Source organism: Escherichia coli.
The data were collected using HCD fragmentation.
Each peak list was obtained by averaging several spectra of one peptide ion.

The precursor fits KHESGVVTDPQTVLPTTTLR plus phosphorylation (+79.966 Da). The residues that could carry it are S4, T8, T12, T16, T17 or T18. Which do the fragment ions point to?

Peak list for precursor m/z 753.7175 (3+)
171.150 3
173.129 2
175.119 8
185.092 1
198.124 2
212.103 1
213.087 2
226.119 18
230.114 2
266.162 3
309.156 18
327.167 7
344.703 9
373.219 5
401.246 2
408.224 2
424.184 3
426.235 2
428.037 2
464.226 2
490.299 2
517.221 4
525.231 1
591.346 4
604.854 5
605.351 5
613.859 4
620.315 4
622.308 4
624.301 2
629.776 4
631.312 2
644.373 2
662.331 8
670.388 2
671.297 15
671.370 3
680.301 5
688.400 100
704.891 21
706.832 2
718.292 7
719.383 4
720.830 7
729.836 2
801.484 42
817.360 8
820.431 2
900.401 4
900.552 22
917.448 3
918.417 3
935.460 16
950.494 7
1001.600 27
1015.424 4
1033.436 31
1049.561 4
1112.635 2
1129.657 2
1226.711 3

The peptide is KHES[+79.9663]GVVTDPQTVLPTTTLR, with the modification on S4. ion(s): b6 at 718.292 and b7 at 817.360 | fits: S4 | does not fit: T8. Evidence: b7 at 817.360, y9 at 1001.600 and b9 at 1033.436. Fits S4. Does not fit T12. For y6 at 688.400, y7 at 801.484 and b9 at 1033.436, S4 gives a match and placement on T16 gives none.

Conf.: almost certain
Ions assigned: y1 at 175.119, int(DP-CO) at 185.092, int(PQ-CO) at 198.124, int(QT-H2O) at 212.103, int(DP) at 213.087, int(PQ) at 226.119, int(QT) at 230.114, b2 at 266.162, int(PQT-H2O) at 309.156, int(PQT) at 327.167, y6^2 at 344.703, y7^2 at 401.246, int(PQTV) at 426.235, b4-H3PO4 at 464.226, y4 at 490.299, b9^2 at 517.221, y5 at 591.346, y11-H2O^2 at 604.854, y11-NH3^2 at 605.351, y11^2 at 613.859, b6-H3PO4 at 620.315, b11^2 at 629.776, b12-H3PO4^2 at 631.312, y6-H2O at 670.388, b12-H2O^2 at 671.297, y12^2 at 671.370, b12^2 at 680.301, y6 at 688.400, b6 at 718.292, b7-H3PO4 at 719.383, b13-H2O^2 at 720.830, b13^2 at 729.836, y7 at 801.484, b7 at 817.360, b8-H3PO4 at 820.431, b8-H2O at 900.401, y8 at 900.552, b8 at 918.417, b9-H3PO4 at 935.460, y9 at 1001.600, b9-H2O at 1015.424, b9 at 1033.436, y10-NH3 at 1112.635, y10 at 1129.657, y11 at 1226.711